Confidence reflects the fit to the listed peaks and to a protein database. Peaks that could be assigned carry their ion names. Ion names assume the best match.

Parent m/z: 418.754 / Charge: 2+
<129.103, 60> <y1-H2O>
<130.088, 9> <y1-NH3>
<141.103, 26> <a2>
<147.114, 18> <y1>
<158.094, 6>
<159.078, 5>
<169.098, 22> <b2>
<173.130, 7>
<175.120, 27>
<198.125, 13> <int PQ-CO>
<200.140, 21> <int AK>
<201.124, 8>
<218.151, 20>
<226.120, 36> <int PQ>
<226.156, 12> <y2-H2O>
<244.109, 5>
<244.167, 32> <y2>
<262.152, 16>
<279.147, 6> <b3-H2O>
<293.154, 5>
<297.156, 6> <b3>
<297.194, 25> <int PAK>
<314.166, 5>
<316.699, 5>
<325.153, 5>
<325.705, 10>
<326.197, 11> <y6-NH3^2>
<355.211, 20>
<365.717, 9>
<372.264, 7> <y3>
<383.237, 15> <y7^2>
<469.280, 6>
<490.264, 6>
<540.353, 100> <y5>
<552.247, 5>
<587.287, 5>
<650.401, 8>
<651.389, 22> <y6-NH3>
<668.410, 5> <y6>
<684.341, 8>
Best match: APQPAKPK
Conf.: 0.99
PTMs: none | Theoretical neutral mass: 835.4916 Da | Matched intensity: 70% | Backbone bonds with an ion: 6 of 7 | Order not shown by the fragments: P4-A5

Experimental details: Sample species: Arabidopsis thaliana. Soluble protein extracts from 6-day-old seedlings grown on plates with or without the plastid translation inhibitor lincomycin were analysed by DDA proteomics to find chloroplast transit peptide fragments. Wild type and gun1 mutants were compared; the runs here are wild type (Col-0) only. Recorded for this sample: strain: Col-0; genotype: wild type; material: seedlings (cotyledons); treatment: none (no lincomycin); time: 6 days after sowing; extract: soluble protein fraction. The digesting enzyme was trypsin. The spectra were recorded on Q Exactive.